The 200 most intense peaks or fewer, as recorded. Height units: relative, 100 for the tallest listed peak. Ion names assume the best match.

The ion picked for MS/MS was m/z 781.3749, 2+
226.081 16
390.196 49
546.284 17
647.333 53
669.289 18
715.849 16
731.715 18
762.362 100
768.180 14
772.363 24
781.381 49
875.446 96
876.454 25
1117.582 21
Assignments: 390.196: y3; 546.284: y5; 647.333: y6; 762.362: y7; 875.446: y8; 1117.582: y9; 226.081: b2-H2O; 669.289: b5-H2O; 772.363: precursor-H2O++; 876.454: y8 M+1
ID: ENSNK[+114.0429]IDTGVNEK
Match probability: 99%
Other contenders: none
Formula: C62H104N20O27; Theoretical neutral mass: 1560.7380 Da; Precursor error: -1.7 ppm; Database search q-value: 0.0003; Species: Mus musculus; Neutral mass: 1560.735 Da; Stretches of unproven order: E1-N4, G9-V10, N11-K13

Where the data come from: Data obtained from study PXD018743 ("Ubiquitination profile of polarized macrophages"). Organism of origin: Mus musculus. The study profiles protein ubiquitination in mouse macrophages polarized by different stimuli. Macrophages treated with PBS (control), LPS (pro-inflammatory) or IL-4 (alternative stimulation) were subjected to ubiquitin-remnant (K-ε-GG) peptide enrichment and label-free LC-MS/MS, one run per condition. Experimental condition: material: macrophages; treatment: vehicle (PBS); extract: K-ε-GG ubiquitin remnant peptide enrichment. Protease for the digest: trypsin. MS2 spectra: HCD, acquired on Q Exactive.